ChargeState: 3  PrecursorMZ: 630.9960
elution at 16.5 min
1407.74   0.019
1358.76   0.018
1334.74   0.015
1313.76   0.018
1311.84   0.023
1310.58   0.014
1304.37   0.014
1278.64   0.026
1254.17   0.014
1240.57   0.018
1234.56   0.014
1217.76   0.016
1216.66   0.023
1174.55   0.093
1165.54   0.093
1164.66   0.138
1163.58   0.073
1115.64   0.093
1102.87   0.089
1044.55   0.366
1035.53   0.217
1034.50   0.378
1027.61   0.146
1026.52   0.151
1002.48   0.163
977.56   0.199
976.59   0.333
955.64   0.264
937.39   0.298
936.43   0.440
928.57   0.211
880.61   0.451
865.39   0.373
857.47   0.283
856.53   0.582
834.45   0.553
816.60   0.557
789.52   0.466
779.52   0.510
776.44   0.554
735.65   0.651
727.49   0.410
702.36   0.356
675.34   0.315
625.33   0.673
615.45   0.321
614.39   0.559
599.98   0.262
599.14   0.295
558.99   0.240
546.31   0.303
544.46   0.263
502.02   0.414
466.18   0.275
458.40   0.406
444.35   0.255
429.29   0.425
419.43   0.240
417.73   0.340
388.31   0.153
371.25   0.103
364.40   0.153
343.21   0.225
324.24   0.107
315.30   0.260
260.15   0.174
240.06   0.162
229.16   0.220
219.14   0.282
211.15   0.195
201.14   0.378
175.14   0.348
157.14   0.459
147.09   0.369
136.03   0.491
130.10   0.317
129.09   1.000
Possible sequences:
1. KLENCNYAVELGKNPAK (confidence 99%)
PTMs: none
Molecular formula: C82H135N23O26S
Calculated monoisotopic mass: 1889.9669 Da
Error: -0.4 ppm
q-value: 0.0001
Observed mass: 1889.966 Da
Order not shown by the fragments: K1-E3, N4-N6
Peak assignments:
y1-H2O	129.09
p-H2O+++	625.33
y8	856.53
y6	614.39
imm(Y)	136.03
b8	936.43
y4	429.29
y7	727.49
b7	865.39
y1	147.09
b6	702.36
b8 13C	937.39
y8 13C	857.47
y9	955.64
y3	315.30
b15+++	558.99
a3 or y10+++	343.21
y7++	364.40
y10	1026.52
b10	1164.66
b3	371.25
b10 13C	1165.54
b12	1334.74

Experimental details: Taxonomy: Mus musculus. Experimental condition: strain: TX1072 female embryonic stem cell line or derived clone; material: embryonic stem cell nuclear extract; extract: anti-FLAG immunoprecipitation, on-bead digest. Enzymatic digestion was performed using trypsin. Spectra from Orbitrap Fusion, fragmentation method HCD. Fragments were measured at unit resolution, so match them within 0.5 m/z.